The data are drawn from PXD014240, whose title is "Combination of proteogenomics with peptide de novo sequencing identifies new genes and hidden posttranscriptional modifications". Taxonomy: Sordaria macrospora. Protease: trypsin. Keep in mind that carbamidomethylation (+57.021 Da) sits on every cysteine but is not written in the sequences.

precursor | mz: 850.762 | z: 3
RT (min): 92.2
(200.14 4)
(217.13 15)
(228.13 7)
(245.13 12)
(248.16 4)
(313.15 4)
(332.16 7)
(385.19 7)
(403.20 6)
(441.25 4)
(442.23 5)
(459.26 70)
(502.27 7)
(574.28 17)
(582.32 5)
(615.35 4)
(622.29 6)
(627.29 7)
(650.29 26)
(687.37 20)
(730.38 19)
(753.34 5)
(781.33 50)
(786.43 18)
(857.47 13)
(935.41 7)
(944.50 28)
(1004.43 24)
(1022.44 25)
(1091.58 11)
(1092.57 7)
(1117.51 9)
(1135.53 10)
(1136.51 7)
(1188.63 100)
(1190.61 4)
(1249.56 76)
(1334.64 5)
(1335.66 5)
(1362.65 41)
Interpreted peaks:
200.14	int(IN-CO)
217.13	int(PF-CO)
228.13	int(IN)
245.13	int(PF)
248.16	y2
313.15	int(PNT)
332.16	int(PFS)
403.20	int(PFSA)
441.25	y4-H2O
442.23	y4-NH3
459.26	y4
502.27	int(PFSAV)
574.28	y5
582.32	int(PGSINI)
615.35	int(PFSAVL)
622.29	a7
650.29	b7
687.37	y6
781.33	b8
786.43	y7
857.47	y8
935.41	b10
944.50	y9
1004.43	b11-H2O
1022.44	b11
1091.58	y10
1117.51	b12-H2O
1135.53	b12
1188.63	y11
1249.56	b13
1362.65	b14
Best candidate: [-18.0106]-EGLSSGHMPGSINIPFSAVLDPNTK (confidence 65%)
Neutral mass: 2549.264 Da